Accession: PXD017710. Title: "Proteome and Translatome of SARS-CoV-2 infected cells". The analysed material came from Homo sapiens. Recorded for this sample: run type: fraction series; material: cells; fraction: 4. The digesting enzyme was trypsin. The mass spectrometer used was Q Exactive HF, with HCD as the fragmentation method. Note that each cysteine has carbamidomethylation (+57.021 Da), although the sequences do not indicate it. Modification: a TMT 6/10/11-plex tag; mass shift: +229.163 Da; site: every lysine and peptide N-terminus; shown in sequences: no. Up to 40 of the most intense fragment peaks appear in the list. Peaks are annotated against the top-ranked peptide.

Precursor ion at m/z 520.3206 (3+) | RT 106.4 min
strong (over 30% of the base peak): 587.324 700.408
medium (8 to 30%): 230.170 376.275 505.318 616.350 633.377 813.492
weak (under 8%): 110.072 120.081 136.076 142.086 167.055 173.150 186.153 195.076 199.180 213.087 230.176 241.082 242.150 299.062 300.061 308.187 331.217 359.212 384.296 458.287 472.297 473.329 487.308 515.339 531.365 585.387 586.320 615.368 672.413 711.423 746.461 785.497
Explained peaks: 230.170 intact tag; 242.150 LQ internal; 308.187 y_3-H2O 2+; 331.217 a_1; 359.212 b_1; 376.275 y_1; 472.297 b_2; 487.308 y_2-H2O; 505.318 y_2; 587.324 b_3; 615.368 y_3-H2O; 616.350 y_3-NH3; 633.377 y_3; 672.413 a_4; 700.408 b_4; 746.461 y_4; 785.497 a_5; 813.492 b_5
Interpretation: ELDILLQEK - very high, 99%
PTMs: only the fixed ones
Elemental formula: C65[13C]8H125N13[15N]2O21
Monoisotopic mass: 1557.9384 Da
Precursor error: +1.0 ppm
Intensity explained: 86%
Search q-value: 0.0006
From protein: ATP-dependent DNA/RNA helicase DHX36 (DHX36, Q9H2U1)
Position in protein: 952-960
Species: Homo sapiens
Measured neutral mass: 1557.940 Da
Residues whose order the peaks leave open: none